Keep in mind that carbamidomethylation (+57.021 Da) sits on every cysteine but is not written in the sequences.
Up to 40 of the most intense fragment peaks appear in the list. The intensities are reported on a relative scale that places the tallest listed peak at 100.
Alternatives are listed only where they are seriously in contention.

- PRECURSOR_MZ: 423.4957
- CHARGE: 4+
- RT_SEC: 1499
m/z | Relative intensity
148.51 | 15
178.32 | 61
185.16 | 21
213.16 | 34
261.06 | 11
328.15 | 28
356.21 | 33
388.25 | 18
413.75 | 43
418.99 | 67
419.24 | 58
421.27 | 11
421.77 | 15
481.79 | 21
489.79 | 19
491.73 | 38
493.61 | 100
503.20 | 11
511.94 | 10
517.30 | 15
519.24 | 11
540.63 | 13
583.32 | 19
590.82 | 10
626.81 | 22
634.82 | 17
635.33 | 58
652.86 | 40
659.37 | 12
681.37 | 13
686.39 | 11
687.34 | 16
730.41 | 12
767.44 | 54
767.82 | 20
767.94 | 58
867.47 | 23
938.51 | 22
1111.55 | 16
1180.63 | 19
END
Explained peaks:
y7^2+ 421.27
y8^2+ 489.79
y14^3+ 493.61
z8^2+ 481.79
z9^2+ 517.30
z12^2+ 652.86
z13^2+ 681.37
b2 213.16
c4 388.25
c7 659.37
c8 730.41
c9 867.47
c10 938.51
c12 1180.63
c12^2+ 590.82
c15^2+ 767.44
a2 185.16
parent-H2O^4+ 418.99
parent-H2O^4+ M+1 419.24
c15^2+ M+1 767.94
Peptide matches:
  VLTGGVDAHALEKPKR, 0.99
Molecular formula: C74H127N23O22 | Error: +0.6 ppm | Explained intensity: 57% | Bond coverage: 9 of 15 | Neutral mass: 1689.954 Da | Order not fixed by the main ion series: V1-L2, G5-D7, L11-E12, K13-K15

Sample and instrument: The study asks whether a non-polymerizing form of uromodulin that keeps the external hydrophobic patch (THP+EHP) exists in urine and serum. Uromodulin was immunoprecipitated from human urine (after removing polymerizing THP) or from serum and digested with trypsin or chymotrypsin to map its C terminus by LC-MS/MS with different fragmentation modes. Sample details: organism: Homo sapiens; method: Orbitrap Fusion Lumos, trypsin digest, EThcD. Proteins were subjected to digestion with trypsin. Fragmentation used: EThcD.